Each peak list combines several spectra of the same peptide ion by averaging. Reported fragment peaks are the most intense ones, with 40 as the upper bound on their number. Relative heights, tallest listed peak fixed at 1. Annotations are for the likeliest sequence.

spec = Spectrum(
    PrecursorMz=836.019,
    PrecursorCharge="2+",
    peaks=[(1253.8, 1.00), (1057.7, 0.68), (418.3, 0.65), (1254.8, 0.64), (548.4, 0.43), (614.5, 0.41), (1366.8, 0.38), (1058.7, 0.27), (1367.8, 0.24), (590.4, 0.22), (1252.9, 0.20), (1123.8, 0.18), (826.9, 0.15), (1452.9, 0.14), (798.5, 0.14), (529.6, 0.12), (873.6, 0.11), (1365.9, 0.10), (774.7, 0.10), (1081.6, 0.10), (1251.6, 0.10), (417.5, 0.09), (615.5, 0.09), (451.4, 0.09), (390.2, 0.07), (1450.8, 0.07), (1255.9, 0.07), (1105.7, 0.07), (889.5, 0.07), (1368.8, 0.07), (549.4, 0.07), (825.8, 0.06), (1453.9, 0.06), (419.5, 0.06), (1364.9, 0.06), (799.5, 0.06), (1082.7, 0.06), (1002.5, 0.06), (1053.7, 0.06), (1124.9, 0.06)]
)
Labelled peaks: 451.4 = y1 +K[iTRAQ8plex], 614.5 = y2 +Y, 798.5 = y4 +PS, 1053.7 = y7 +GVV, 1253.8 = y9 +SL, 418.3 = b1 +[iTRAQ8plex]-I, 774.7 = b5, 873.6 = b6 +V, 1057.7 = b8 +PS, 390.2 = a1, 590.4 = a3, 826.9 = prec-H2O 2+, 615.5 = y2 isotope, 799.5 = y4 isotope, 1058.7 = b8 isotope, 1254.8 = y9 isotope
Match: [iTRAQ8plex]-ISLGVVPSYK[iTRAQ8plex] - 98%
PTMs: an iTRAQ 8-plex tag on the N-terminus and an iTRAQ 8-plex tag on K10
Molecular formula: C64[13C]14H131N17[15N]2O20
Theoretical neutral mass: 1670.0228 Da
Explained intensity: 62%
Protein's organism: Arabidopsis thaliana
Stretches of unproven order: S2-L3, G4-V5, P7-S8

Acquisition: The biological material was derived from Arabidopsis thaliana. The data were collected using CID fragmentation. Fragment tolerance: 0.5 m/z.